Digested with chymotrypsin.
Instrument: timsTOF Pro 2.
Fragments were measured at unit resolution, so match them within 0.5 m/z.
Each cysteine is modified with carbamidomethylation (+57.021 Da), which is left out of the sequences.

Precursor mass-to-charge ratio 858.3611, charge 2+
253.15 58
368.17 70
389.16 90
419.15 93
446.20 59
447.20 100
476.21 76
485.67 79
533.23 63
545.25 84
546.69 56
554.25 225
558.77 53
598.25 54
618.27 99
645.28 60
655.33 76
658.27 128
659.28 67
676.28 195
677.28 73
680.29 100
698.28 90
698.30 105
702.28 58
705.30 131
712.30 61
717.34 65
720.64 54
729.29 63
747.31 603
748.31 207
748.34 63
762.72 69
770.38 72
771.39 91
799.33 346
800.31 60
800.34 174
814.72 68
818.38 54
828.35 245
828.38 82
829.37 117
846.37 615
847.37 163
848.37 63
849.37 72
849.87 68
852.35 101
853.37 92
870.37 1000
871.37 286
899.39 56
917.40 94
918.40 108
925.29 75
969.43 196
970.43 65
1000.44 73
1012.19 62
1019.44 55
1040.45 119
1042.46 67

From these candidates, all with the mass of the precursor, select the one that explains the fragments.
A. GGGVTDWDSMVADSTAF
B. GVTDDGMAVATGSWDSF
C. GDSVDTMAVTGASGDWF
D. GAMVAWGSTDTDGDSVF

B, that is, GVTDDGMAVATGSWDSF.

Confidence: 99%
Annotation: 253.15 y2+; 368.17 y3+; 545.25 b6+; 554.25 y4+; 658.27 b7-H2O+; 676.28 b7+; 677.28 b7+ M+1; 680.29 y6-H2O+; 698.30 y6+; 729.29 b8-H2O+; 747.31 b8+; 748.31 b8+ M+1; 799.33 y7+; 800.31 y7+ M+1; 818.38 a9+; 828.35 b9-H2O+; 846.37 b9+; 847.37 b9+ M+1; 849.37 prec-H2O++; 852.35 y8-H2O+; 870.37 y8+; 871.37 y8+ M+1; 899.39 b10-H2O+; 917.40 b10+; 969.43 y9+; 970.43 y9+ M+1; 1000.44 b11-H2O+; 1040.45 y10+